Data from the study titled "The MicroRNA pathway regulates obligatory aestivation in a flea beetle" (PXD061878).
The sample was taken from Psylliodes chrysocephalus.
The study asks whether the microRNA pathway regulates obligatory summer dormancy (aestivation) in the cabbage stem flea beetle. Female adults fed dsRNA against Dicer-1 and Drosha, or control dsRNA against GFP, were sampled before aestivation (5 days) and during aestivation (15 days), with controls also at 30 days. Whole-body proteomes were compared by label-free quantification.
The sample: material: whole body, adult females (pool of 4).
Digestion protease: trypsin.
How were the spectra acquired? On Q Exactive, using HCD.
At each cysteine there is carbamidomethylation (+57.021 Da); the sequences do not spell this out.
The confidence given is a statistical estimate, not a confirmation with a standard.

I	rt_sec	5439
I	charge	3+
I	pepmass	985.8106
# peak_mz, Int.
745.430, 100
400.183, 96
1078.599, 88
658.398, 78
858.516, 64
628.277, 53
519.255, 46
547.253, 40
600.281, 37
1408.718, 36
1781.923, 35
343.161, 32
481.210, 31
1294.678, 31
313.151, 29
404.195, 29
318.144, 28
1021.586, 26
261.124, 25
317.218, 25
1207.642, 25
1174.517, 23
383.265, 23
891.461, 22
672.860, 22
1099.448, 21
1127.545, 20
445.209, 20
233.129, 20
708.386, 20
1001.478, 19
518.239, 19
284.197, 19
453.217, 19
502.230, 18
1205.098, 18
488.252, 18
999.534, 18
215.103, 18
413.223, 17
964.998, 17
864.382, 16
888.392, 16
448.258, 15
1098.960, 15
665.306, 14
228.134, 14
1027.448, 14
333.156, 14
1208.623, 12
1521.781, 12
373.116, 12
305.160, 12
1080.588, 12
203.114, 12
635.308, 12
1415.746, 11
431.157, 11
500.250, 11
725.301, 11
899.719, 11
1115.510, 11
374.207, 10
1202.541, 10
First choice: DVQGFPGYYFPYLNSEGYLSPLMAVK (99%)
Precursor error: -3.4 ppm
Bond coverage: 18 of 25
Protein: Sodium/potassium-transporting ATPase subunit beta-2 (PSYICH_LOCUS460, A0A9P0G6S6)
Position in protein: 276-301
Interpreted peaks: b2 215.10, internal-VQ 228.13, internal-PY-CO 233.13, internal-PY 261.12, y3 317.22, internal-PGY 318.14, internal-QGF 333.16, b3 343.16, internal-PYL 374.21, b4 400.18, internal-PLMA 413.22, y4 448.26, internal-PGYY 481.21, internal-PYLN 488.25, a5 519.26, b5 547.25, internal-PGYYF 628.28, y6 658.40, y7 745.43, y8 858.52, b8 864.38, y16 2+ 891.46, y17 2+ 965.00, y9 1021.59, b9 1027.45, y10 1078.60, b10 1174.52, y21 2+ 1205.10, y11 1207.64, y12 1294.68, y13 1408.72, y14 1521.78, y16 1781.92